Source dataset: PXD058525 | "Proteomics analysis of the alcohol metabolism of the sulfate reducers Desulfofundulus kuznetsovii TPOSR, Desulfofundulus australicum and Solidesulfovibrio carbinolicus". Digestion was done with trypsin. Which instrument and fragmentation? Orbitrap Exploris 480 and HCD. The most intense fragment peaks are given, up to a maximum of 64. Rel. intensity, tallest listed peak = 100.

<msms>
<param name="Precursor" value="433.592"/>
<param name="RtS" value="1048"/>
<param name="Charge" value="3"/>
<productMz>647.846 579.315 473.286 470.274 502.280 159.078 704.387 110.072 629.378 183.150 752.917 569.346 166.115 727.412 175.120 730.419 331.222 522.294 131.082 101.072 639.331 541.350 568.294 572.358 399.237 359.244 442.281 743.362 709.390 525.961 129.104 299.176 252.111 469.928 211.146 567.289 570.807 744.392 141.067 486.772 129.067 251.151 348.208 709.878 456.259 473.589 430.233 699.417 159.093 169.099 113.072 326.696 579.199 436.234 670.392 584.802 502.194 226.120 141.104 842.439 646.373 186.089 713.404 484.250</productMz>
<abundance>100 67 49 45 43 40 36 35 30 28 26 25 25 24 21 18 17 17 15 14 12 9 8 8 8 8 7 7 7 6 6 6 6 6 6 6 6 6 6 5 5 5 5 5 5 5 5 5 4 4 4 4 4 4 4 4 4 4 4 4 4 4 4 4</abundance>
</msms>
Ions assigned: 175.120 is y1; 299.176 is internal NAL; 326.696 is b6-18^2+; 359.244 is y3; 399.237 is b3; 442.281 is a4; 456.259 is y4-17; 470.274 is b4; 473.286 is y4; 541.350 is a5; 569.346 is b5; 572.358 is y5; 629.378 is y6; 670.392 is b6; 699.417 is a7; 709.390 is b7-18; 713.404 is y7-17; 727.412 is b7; 730.419 is y7
Proposed peptides:
1. RIEAVTGVNALR | 99%
PTMs: none | Molecular formula: C55H99N19O17 | Matched intensity: 31% | Bond coverage: 8 of 11 | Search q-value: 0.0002 | Observed mass: 1297.754 Da | Order not fixed by the main ion series: R1-E3, A10-L11